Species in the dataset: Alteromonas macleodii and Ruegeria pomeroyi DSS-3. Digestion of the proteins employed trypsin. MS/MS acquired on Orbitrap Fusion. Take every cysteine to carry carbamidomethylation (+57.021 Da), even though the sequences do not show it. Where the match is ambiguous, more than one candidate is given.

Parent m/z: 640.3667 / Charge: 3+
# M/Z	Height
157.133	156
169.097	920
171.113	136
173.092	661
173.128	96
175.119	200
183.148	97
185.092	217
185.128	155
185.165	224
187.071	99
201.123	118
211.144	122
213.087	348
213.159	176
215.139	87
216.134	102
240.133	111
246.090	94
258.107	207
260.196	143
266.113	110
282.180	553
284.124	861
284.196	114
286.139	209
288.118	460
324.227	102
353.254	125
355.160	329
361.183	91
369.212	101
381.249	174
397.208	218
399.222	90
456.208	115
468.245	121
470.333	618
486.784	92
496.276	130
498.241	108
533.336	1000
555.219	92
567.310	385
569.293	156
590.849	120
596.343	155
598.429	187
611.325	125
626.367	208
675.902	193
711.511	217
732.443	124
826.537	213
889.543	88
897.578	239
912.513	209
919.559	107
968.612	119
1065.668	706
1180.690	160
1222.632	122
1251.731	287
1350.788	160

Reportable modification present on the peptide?
No, there is none to report.

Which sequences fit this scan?
TADPAIVADPAADLKPLLK, 0.99

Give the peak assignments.
260.196 [y(2)], 470.333 [y(4)], 598.429 [y(5)], 711.511 [y(6)], 826.537 [y(7)], 897.578 [y(8)], 968.612 [y(9)], 1065.668 [y(10)], 533.336 [y(10)(2+)], 1180.690 [y(11)], 590.849 [y(11)(2+)], 1251.731 [y(12)], 626.367 [y(12)(2+)], 1350.788 [y(13)], 675.902 [y(13)(2+)], 732.443 [y(14)(2+)], 173.092 [b(2)], 288.118 [b(3)], 456.208 [b(5)], 569.293 [b(6)], 157.133 [internal AI-28], 169.097 [internal PA], 171.113 [internal VA], 183.148 [internal PL-28], 185.092 [internal DP-28], 185.128 [internal AI], 185.165 [internal IV-28], 187.071 [internal AD], 211.144 [internal PL], 213.087 [internal DP], 213.159 [internal IV], 240.133 [internal PAA], 258.107 [internal AAD], 282.180 [internal PAI], 284.124 [internal ADP], 284.196 [internal AIV], 286.139 [internal VAD], 324.227 [internal PLL], 355.160 [internal ADPA], 381.249 [internal PAIV], 397.208 [internal DPAI], 399.222 [internal IVAD], 468.245 [internal PAADL], 567.310 [internal PAIVAD], 596.343 [internal PAADLK]

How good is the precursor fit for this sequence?
+0.4 ppm, based on a calculated m/z of 640.3665.

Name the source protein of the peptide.
Pyridine nucleotide-disulfide oxidoreductase family protein (SPO3737, Q5LM27, Ruegeria pomeroyi), residues 384 to 402.

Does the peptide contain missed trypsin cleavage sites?
Missed sites: 0.

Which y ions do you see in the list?
y2, y4, y5, y6, y7, y8, y9, y10, y11, y12, y13 and y14.